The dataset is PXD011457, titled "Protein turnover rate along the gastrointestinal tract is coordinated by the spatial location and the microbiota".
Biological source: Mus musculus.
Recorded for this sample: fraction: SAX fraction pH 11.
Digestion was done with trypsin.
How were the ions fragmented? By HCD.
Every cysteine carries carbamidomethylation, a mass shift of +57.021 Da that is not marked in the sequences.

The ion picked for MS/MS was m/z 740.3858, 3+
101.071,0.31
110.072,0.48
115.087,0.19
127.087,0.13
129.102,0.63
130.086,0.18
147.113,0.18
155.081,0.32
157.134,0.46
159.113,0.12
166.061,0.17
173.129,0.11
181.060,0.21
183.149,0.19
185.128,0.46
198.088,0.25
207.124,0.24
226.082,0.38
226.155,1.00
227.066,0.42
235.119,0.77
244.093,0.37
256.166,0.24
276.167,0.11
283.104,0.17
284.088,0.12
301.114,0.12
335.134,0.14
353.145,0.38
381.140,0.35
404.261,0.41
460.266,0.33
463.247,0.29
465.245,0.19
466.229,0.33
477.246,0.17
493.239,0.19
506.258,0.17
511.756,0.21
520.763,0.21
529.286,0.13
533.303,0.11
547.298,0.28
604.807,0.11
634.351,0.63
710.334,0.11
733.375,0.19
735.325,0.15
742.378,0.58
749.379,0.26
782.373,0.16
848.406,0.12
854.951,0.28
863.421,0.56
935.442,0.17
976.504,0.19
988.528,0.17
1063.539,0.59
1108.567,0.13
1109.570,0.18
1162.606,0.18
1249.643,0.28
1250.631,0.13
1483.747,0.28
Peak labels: 147.11 -> y1 +K, 404.26 -> y3 +TR, 533.30 -> y4 +E, 634.35 -> y5 +T, 749.38 -> y6 +D, 863.42 -> y7 +N, 976.50 -> y8 +L, 1063.54 -> y9 +S, 1162.61 -> y10 +V, 1249.64 -> y11 +S, 1483.75 -> y13 +PH, 742.38 -> y13++, 854.95 -> y15++ +PK, 988.53 -> y18++ +GPL, 244.09 -> b2 +QD, 301.11 -> b3 +G, 129.10 -> y1-H2O, 130.09 -> y1-NH3, 733.38 -> y13-H2O++, 226.08 -> b2-H2O, 227.07 -> b2-NH3, 283.10 -> b3-H2O, 284.09 -> b3-NH3, 381.14 -> b4-NH3, 493.24 -> b5-H2O, 477.25 -> b9-NH3++, 520.76 -> b10-NH3++, 101.07 -> a1, 127.09 -> GP-CO internal, 155.08 -> GP internal, 207.12 -> PH-CO internal, 226.16 -> PK internal, 235.12 -> PH internal, 460.27 -> PKPH internal, 547.30 -> PKPHS internal, 110.07 -> imm. H
Rank 1: QDGPLPKPHSVSLNDTETRK [99%]
Formula: C94H155N29O33; Mass error: +0.6 ppm; Matched intensity: 68%; Cleavages seen: 14 of 19; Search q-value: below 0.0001; Protein match: Vesicle-associated membrane protein-associated protein A (Vapa, Q9WV55); Location: 155-174; Protein's organism: Mus musculus; Order not fixed by the main ion series: Q1-D2, P4-L5, P6-K7, P8-H9, T18-R19